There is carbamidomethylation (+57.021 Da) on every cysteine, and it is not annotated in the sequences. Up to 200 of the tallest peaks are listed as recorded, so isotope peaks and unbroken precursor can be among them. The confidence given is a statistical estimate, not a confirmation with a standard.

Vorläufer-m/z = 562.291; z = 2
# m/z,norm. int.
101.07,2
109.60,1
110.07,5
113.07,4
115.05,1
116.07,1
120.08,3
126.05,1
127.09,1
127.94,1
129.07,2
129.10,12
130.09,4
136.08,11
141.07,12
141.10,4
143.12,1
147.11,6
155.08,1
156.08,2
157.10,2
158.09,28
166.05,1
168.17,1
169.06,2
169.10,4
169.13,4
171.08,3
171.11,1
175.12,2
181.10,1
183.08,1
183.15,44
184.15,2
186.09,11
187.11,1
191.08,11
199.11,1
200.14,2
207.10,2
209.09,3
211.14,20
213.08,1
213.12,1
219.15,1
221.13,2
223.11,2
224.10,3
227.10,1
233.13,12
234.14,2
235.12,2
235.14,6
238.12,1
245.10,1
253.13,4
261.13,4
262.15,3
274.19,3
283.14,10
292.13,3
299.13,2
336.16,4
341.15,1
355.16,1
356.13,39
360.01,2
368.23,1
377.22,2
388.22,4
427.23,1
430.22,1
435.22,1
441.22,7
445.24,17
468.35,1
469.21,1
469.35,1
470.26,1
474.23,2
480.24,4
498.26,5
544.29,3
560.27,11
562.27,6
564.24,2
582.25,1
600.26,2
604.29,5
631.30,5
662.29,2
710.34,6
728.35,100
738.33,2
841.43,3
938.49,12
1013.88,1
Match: NAPLPADGPGSK [0.99]
Formula: C48H78N14O17; Share of listed intensity explained: 57%; Backbone bonds with an ion: 9 of 11; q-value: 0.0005; Neutral mass: 1122.567 Da; Order taken from the database: N1-A2, P9-G10
Peak assignments: y8 (728.35), PL-CO internal (183.15), a2 (158.09), PL internal (211.14), y5 (445.24), y10 (938.49), y1-H2O (129.10), y6 (560.27), b2 (186.09), b3 (283.14), y1 (147.11), y8-H2O (710.34), y7 (631.30), y4 (388.22), AP-CO internal (141.10), y1-NH3 (130.09), AP internal (169.10), PL-CO internal 13C (184.15), y2 (234.14), GPGS internal (299.13), b2-NH3 (169.06), PADG internal (341.15), y5-H2O (427.23), GP-CO internal (127.09), GP internal (155.08)

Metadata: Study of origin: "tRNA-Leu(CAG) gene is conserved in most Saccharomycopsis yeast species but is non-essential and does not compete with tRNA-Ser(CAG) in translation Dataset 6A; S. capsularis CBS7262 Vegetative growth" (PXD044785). The sample comes from Saccharomycopsis capsularis. Recorded for this sample: strain: CBS7262; material: cells; time: vegetative growth, 3 days; medium: YPD agar. Digestion of the proteins employed trypsin. These spectra were measured on Q Exactive. Fragments with a clear isotope pattern were recalculated as singly charged ions.